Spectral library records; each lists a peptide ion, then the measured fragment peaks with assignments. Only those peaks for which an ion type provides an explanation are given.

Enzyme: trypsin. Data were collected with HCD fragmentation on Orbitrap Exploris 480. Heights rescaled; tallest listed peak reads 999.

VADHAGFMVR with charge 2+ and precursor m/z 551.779
110.072=295 <Imm-H>
143.118=130 <a2>
171.114=119 <b2>
175.120=319 <y1>
257.166=103 <y2-NH3>
324.132=98 <int(ADH)>
395.209=210 <a4>
409.212=653 <y7 2+>
423.202=167 <b4>
457.723=77 <y8-H2O 2+>
466.243=81 <a5>
466.727=395 <y8 2+>
493.237=132 <y9-H2O 2+>
494.237=172 <b5>
502.244=493 <y9 2+>
534.285=69 <y4-H2O>
542.772=145 <precursor-H2O 2+>
609.321=707 <y5>
680.359=999 <y6>
698.326=72 <b7>
817.416=250 <y7>
932.449=238 <y8>
1003.482=110 <y9>
P(correct): 0.99